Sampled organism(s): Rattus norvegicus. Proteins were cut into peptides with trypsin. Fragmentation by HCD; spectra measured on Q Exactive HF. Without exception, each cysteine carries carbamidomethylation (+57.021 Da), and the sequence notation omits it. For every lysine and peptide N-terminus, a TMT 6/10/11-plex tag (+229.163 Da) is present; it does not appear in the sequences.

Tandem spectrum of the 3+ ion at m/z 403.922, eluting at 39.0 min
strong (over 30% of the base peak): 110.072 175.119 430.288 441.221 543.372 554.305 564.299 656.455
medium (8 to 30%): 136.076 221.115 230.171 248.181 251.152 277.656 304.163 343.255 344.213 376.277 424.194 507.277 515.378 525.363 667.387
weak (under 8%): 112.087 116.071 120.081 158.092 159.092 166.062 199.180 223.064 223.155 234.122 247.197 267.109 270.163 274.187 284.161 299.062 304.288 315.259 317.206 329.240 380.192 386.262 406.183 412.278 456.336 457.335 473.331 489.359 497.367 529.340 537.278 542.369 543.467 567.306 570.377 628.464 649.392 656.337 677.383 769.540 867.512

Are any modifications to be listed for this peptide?
No.

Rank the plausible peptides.
ISLILHER (prob. 99%)

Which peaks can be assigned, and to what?
110.07 (H immonium), 112.09 (R-NH3 immonium), 158.09 (y1-NH3), 175.12 (y1), 221.12 (y3++), 223.16 (int. LH-CO), 230.17 (tag ion), 251.15 (int. LH), 267.11 (int. HE), 277.66 (y4++), 304.16 (y2), 315.26 (a1), 343.26 (b1), 380.19 (int. LHE), 412.28 (b2-H2O), 424.19 (y3-NH3), 430.29 (b2), 441.22 (y3), 515.38 (a3), 525.36 (b3-H2O), 537.28 (y4-NH3), 543.37 (b3), 554.31 (y4), 628.46 (a4), 656.46 (b4), 667.39 (y5), 769.54 (b5), 867.51 (y7)

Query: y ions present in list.
y1, y2, y3, y4, y5 and y7.

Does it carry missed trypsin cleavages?
No site was missed.

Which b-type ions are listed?
b1, b2, b3, b4 and b5.

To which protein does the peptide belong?
Zinc finger protein 667 (Znf667, Q5MYW4), residues 538 to 545; the same sequence is also encoded elsewhere (other genes: 1).